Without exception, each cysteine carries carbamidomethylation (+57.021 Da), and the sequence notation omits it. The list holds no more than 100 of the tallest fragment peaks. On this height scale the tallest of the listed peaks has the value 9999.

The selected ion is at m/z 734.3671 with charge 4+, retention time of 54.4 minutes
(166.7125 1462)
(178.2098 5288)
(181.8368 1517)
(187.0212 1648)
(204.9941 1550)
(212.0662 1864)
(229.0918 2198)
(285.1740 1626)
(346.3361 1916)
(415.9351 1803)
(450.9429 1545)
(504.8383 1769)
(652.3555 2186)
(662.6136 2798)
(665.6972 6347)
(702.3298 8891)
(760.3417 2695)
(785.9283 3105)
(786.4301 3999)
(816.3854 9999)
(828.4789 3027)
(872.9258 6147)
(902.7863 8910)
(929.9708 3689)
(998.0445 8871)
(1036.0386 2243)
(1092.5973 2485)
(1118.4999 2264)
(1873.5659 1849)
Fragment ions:
1118.4999,y(9)
702.3298,y(11)^2+
816.3854,y(13)^2+
872.9258,y(14)^2+
902.7863,y(22)^3+
229.0918,b(2)
212.0662,b(2)-17
Rank 1: NNPECHLIVLLIDERPEEVTEMQR
Conf.: 60%
Observed mass: 2933.439 Da

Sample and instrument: The sample was digested using trypsin. Fragment spectra were generated by HCD and measured on Orbitrap Fusion Lumos.